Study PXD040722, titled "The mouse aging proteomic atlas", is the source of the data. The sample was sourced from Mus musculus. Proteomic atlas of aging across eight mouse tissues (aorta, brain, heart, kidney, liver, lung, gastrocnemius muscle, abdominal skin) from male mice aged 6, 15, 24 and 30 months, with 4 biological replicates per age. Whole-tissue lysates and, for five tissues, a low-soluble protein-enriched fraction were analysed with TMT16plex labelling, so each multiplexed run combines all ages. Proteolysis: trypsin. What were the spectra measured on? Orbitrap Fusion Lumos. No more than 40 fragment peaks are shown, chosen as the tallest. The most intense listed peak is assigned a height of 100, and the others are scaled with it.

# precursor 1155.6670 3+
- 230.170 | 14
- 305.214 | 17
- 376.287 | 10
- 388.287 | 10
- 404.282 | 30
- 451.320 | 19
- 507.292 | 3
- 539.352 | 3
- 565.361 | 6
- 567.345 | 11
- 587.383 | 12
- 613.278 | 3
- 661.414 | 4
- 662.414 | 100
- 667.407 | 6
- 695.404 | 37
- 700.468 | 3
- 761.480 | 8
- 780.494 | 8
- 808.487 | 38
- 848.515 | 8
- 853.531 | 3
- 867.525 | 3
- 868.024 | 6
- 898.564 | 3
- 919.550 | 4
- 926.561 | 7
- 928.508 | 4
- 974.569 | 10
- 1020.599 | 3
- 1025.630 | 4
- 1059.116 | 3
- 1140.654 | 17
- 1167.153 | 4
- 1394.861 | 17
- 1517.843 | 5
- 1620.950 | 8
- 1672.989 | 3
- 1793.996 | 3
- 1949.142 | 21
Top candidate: (tmtpro)-VYQIPGK(tmtpro)PEIVDPASELTASVPNK(tmtpro)
P(correct): 99%
Alternative assignments: n/a
Modified residues: a TMTpro tag on the N-terminus, a TMTpro tag on K7 and a TMTpro tag on K24
Molecular formula: C139[13C]21H261N31[15N]6O46
Precursor mass error: +1.3 ppm
Matched intensity: 79%
Bonds covered: 15 of 23
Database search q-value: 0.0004
Source protein: Advanced glycosylation end product-specific receptor (Ager, Q62151)
Protein positions: 116-139
Observed mass: 3463.979 Da
Order not fixed by the main ion series: P5-K7, P8-E9, V11-D12, P13-L17
Fragment ions:
intact tag	305.21
a1	376.29
b1	404.28
y1	451.32
a2	539.35
y2	565.36
b2	567.35
int(PGK(tmtpro))	587.38
y3	662.41
a3	667.41
b3	695.40
int(IPGK(tmtpro))	700.47
y4	761.48
a4	780.49
b4	808.49
y5	848.52
b10^2	867.53
b10^2+i	868.02
y6	919.55
int(PGK(tmtpro)PEI)	926.56
b12^2	974.57
y7	1020.60
b7	1394.86
y12	1517.84
b9	1620.95